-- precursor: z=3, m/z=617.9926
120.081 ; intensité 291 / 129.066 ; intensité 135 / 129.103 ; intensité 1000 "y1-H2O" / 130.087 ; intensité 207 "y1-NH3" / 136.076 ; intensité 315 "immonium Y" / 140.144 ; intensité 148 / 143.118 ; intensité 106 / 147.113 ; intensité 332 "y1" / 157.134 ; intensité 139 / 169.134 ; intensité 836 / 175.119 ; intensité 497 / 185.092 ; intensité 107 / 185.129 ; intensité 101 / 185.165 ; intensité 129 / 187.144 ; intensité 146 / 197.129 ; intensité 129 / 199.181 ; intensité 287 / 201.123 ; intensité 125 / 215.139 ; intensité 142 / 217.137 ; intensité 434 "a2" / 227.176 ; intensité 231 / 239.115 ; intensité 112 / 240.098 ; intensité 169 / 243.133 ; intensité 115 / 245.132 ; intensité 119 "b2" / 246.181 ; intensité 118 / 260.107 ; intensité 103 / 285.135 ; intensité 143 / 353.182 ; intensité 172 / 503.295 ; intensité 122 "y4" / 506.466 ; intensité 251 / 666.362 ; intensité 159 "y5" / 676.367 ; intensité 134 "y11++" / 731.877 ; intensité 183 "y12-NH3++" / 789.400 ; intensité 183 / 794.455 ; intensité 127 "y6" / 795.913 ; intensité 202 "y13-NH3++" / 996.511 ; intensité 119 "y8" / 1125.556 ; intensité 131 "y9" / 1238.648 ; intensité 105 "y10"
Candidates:
#1 LMQQLLESDKYAERK (confidence 99%)
Modified residues: none
Monoisotopic mass: 1850.9560 Da
Mass error: -0.0 ppm
Share of listed intensity explained: 43%
Backbone bonds with an ion: 9 of 14
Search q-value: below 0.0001
Protein: Stalled ribosome sensor GCN1 (GCN1, Q92616)
Position in protein: 1381-1395
Species: Homo sapiens
Order not fixed by the main ion series: L1-M2, S8-D9, A12-R14

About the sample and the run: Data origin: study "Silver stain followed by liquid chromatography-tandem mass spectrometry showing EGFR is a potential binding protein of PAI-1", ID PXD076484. Species: Homo sapiens. Recorded for this sample: strain: Panc-1; material: pancreatic ductal adenocarcinoma cells; treatment: pull-down with bait Flag-PAI-1; extract: anti-Flag immunoprecipitate. The protein sample was treated with trypsin for digestion. Instrument: Q Exactive Plus; fragmentation: HCD.